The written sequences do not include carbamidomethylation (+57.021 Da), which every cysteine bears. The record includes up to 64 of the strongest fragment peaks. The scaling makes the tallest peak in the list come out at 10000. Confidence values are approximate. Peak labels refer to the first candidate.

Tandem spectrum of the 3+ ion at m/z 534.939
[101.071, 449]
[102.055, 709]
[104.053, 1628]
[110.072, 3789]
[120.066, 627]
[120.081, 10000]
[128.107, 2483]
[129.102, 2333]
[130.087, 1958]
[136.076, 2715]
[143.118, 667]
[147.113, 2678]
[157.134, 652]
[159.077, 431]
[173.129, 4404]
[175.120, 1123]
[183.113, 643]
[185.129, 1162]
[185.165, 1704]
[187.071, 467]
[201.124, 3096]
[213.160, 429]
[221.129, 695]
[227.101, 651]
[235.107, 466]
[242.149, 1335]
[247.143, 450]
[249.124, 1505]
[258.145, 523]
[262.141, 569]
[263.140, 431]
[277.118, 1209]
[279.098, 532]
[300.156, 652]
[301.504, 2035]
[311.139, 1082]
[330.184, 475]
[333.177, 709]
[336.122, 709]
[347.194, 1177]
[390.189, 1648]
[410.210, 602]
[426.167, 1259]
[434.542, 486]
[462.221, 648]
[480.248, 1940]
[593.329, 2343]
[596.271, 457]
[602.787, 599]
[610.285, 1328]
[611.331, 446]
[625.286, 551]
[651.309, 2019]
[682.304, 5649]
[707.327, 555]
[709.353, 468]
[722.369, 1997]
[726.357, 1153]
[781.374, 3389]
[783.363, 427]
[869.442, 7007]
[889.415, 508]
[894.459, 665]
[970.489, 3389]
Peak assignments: 147.113 -> y(1) +K; 347.194 -> y(3) +AE; 462.221 -> y(4) +D; 625.286 -> y(5) +Y; 682.304 -> y(6) +G; 781.374 -> y(7) +V; 894.459 -> y(8) +L; 185.129 -> b(2) +LA; 300.156 -> b(3) +D; 610.285 -> b(5) +YF; 709.353 -> b(6) +V; 129.102 -> y(1)-H2O; 130.087 -> y(1)-NH3; 258.145 -> y(2)-H2O; 157.134 -> a(2); 336.122 -> int(GYD); 410.210 -> int(YFV); 426.167 -> int(DYF); 102.055 -> imm(E); 120.081 -> imm(F); 136.076 -> imm(Y)
Top hit: LADYFVLVGYDAEK, almost certain, 99%
Cleavages seen: 10 of 13 | Organism: Gallus gallus | Neutral mass: 1601.795 Da | Residues the ladder does not order: L1-A2, Y4-F5, A12-E13
Apparently also in the isolation window: VTFELFADK (2+, m/z 535.28): 201.124 -> b(2); 262.141 -> y(2); 333.177 -> y(3); 480.248 -> y(4); 593.329 -> y(5); 722.369 -> y(6); 869.442 -> y(7); 970.489 -> y(8)

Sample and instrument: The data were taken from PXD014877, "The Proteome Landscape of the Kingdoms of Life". Sample details: organism: Gallus gallus; fraction: high-pH fraction 7. Proteins were proteolysed with trypsin. Instrument: Q Exactive; fragmentation: HCD.